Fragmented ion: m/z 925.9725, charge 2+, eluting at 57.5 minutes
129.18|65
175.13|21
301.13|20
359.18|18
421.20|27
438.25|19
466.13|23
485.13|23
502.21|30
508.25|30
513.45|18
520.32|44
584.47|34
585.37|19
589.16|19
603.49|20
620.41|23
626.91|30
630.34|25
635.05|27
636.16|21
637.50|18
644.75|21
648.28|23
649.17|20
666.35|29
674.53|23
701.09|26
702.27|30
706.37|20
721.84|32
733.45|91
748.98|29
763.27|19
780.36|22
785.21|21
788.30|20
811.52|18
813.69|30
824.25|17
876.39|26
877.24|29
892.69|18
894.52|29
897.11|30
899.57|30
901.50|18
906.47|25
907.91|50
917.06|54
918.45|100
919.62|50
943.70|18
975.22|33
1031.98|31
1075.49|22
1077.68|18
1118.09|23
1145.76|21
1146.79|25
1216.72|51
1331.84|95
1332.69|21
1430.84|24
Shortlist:
* (+27.99)-TYKVDANIGQPQVAYR (confidence 90%)
PTMs: formylation on the N-terminus
Formula: C82H127N23O26
Monoisotopic mass: 1849.9323 Da
Error: -1.0 ppm
Intensity explained: 40%
Bonds covered: 9 of 15
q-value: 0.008
Protein's organism: Methylorubrum extorquens
Order taken from the database: T1-K3, N7-I8, G9-Q10, P11-Q12, A14-Y15
Fragment annotation: 175.13 (y1), 508.25 (y4), 733.45 (y6), 918.45 (y8), 1145.76 (y10), 1216.72 (y11), 1331.84 (y12), 666.35 (y12(2+)), 1430.84 (y13), 421.20 (b3), 520.32 (b4), 706.37 (b6), 721.84 (b13(2+)), 901.50 (y8-NH3), 502.21 (b4-H2O), 917.06 (p-H2O(2+)), 919.62 (y8 13C), 1332.69 (y12 13C)

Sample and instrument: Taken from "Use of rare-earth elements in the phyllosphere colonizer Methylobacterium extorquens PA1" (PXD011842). Taxon: Methylorubrum extorquens PA1. Recorded for this sample: strain: PA1; material: bacterial cells. Digestion of the proteins employed trypsin. Peptides were fragmented with HCD and the spectra were recorded on Orbitrap Fusion. Expect fragment mass errors of up to 0.5 m/z.